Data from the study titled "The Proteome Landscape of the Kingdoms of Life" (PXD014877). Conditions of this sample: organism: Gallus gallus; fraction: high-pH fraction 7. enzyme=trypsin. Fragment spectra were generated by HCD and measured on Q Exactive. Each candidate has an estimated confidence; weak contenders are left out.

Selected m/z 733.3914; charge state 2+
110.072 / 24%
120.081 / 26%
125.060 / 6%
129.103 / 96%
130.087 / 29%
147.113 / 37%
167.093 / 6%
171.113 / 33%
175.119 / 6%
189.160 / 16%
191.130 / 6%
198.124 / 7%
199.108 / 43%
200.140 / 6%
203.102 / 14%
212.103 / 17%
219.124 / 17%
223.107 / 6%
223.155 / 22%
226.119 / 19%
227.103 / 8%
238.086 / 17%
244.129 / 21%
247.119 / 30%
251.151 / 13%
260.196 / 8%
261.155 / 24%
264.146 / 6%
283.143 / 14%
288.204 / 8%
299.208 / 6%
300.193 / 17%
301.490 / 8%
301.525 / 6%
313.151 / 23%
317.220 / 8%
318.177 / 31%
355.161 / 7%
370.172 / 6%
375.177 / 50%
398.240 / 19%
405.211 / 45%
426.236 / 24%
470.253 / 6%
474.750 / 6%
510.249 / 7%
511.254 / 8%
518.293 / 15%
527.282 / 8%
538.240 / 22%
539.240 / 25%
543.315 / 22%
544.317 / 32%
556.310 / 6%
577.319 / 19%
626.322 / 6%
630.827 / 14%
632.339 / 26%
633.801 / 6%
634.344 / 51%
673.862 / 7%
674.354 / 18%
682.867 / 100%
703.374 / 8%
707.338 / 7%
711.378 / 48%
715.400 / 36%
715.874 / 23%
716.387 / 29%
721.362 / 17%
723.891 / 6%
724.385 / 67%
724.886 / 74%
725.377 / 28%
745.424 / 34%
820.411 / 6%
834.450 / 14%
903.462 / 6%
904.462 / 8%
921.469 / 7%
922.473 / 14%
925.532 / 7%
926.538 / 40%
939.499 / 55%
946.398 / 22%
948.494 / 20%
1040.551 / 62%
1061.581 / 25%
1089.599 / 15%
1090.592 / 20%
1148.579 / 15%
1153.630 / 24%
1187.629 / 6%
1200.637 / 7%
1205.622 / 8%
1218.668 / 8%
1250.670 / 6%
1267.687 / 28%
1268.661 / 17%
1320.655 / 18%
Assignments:
147.113	y1 +K
261.155	y2 +N
318.177	y3 +G
405.211	y4 +S
518.293	y5 +L
632.339	y6 +N
745.424	y7 +L
939.499	y8 +H(+57.02)
470.253	y8^2
1040.551	y9 +T
1153.630	y10 +L
577.319	y10^2
1267.687	y11 +N
634.344	y11^2
682.867	y12^2 +P
199.108	b2 +TP
313.151	b3 +N
426.236	b4 +L
527.282	b5 +T
721.362	b6 +H(+57.02)
834.450	b7 +L
948.494	b8 +N
474.750	b8^2
1061.581	b9 +L
1205.622	b11 +SG
129.103	y1-H2O
130.087	y1-NH3
244.129	y2-NH3
922.473	y8-NH3
1250.670	y11-NH3
673.862	y12-H2O^2
674.354	y12-NH3^2
510.249	b5-NH3
1187.629	b11-H2O
171.113	a2
398.240	a4
724.385	p-H2O^2
724.886	p-NH3^2
212.103	internal PN
110.072	imm H
Shortlist:
#1 TPNLTH(+57.02)LNLSGNK [90%]
PTMs: carbamidomethylation on H6 | Formula: C62H104N20O21 | Mass error: -0.2 ppm | Share of listed intensity explained: 57% | Backbone bonds with an ion: 12 of 12 | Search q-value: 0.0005 | Precursor neutral mass: 1464.768 Da